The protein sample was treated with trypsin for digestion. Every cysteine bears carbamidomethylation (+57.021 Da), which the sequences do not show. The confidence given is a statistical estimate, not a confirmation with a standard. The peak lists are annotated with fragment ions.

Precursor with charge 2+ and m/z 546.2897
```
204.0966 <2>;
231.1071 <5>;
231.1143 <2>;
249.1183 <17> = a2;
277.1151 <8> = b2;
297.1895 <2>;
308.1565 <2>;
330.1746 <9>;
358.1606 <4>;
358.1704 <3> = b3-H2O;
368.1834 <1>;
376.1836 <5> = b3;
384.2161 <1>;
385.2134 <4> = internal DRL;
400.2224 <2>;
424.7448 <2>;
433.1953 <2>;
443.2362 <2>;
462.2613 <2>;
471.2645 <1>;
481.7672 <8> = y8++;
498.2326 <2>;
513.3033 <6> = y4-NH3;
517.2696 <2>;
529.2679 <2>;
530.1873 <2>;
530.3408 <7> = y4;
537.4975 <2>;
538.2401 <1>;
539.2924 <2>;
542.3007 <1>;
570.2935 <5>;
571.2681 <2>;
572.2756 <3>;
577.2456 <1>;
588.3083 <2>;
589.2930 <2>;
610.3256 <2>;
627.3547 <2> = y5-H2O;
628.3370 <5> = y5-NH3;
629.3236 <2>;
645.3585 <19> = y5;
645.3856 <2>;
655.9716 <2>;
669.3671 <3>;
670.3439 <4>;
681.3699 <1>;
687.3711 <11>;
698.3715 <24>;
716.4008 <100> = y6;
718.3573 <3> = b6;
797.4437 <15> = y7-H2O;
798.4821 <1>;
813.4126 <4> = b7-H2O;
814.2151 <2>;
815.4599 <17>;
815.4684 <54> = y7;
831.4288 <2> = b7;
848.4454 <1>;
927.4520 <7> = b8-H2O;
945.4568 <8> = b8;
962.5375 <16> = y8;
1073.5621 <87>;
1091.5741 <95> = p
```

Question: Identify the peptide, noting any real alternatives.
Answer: EFVADRLNK 0.99

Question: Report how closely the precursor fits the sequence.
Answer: -11.2 ppm, based on a calculated m/z of 546.2958.